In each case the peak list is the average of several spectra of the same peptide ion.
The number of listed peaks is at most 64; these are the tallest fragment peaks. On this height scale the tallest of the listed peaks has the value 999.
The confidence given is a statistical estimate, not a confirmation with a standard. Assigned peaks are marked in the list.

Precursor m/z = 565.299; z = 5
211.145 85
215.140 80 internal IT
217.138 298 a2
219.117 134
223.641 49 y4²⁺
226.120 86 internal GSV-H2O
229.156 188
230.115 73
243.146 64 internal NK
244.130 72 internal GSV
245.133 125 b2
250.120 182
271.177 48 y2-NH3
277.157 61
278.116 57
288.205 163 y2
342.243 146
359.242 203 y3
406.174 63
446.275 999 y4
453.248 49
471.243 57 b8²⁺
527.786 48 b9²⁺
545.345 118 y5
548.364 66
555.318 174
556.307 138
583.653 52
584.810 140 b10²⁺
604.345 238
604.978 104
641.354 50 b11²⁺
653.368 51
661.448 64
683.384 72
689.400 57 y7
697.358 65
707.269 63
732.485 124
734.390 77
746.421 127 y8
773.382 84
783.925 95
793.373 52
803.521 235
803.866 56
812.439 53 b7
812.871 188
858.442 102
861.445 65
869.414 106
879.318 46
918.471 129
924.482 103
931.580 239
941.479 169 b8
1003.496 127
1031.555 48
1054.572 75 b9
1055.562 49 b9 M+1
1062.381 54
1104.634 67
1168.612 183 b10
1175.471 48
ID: MLNKPVEELNIITC(cam)HLGNGGSVSAIR, almost certain
Modified residues: carbamidomethylation on C14; Calculated mass: 2821.4579 Da; Share of listed intensity explained: 44%; Backbone bonds with an ion: 12 of 25; Taxon: Escherichia coli

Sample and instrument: The specimen is from Escherichia coli. The fragmentation method was HCD.